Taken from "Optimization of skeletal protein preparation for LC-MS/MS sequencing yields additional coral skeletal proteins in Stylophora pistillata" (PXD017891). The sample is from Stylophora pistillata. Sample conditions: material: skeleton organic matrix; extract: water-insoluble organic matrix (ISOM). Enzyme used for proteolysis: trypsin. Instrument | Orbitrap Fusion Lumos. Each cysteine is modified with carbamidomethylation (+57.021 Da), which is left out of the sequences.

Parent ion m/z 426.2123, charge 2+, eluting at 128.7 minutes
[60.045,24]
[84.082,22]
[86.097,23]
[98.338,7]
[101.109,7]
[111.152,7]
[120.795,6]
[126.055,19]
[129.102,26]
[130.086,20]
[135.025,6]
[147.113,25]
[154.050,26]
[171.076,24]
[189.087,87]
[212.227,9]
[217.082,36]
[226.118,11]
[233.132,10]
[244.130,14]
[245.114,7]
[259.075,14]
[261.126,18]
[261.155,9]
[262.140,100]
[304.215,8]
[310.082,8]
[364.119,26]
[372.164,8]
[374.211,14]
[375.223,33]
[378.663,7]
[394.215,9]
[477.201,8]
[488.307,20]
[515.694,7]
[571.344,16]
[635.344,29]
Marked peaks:
147.113 → y_1
375.223 → y_3
488.307 → y_4
364.119 → b_3
477.201 → b_4
129.102 → y_1-H2O
130.086 → y_1-NH3
259.075 → b_2-H2O
394.215 → precursor-CH4SO++
60.045 → S immonium
84.082 → K-NH3 immonium
86.097 → L/I immonium
101.109 → K immonium
Candidate: M[+15.9949]ESLEVK, probability 0.55; else something else, probability 0.45
Precursor neutral mass: 850.410 Da